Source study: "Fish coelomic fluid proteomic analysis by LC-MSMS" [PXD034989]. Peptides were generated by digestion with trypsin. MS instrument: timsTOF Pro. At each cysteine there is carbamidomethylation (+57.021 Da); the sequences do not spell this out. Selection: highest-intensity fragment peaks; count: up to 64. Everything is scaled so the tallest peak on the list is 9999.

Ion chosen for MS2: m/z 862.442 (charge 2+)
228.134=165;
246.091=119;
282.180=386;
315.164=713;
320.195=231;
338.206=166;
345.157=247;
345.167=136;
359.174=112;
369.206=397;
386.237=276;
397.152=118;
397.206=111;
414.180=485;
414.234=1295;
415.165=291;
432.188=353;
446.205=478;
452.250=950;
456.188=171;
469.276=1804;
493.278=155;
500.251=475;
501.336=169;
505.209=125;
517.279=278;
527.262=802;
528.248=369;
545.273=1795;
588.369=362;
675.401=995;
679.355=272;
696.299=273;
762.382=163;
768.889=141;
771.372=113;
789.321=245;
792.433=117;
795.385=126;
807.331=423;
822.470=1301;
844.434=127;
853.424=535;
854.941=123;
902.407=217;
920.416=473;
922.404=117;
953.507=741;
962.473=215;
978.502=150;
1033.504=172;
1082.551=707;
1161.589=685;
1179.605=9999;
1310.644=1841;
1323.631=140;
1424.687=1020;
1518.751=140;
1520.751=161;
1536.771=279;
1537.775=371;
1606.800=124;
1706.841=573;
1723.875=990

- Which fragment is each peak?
  int(IN) (228.134) | int(NM) (246.091) | b3-H2O (282.180) | int(SIN) (315.164) | int(INM) (359.174) | a4 (386.237) | b4-NH3 (397.206) | b4 (414.234) | int(SINM) (446.205) | y4 (501.336) | int(PEMF) (505.209) | a5 (517.279) | b5-H2O (527.262) | b5-NH3 (528.248) | b5 (545.273) | y5 (588.369) | y6 (675.401) | b7 (771.372) | y7 (822.470) | b8 (902.407) | y8 (953.507) | y9 (1082.551) | y10-H2O (1161.589) | y10 (1179.605) | y11 (1310.644) | y12 (1424.687) | y13-NH3 (1520.751) | y13 (1537.775) | y14-H2O (1606.800) | precursor (1723.875)

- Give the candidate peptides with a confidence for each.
  VSINMPEMFSSQILK - near certain
Likely also present: VSTLENTDAIWAQFK, charge 2, m/z 861.94; its peaks: y4 (493.278) | y5 (679.355) | y6 (792.433) | y8 (978.502) | y13 (1536.771)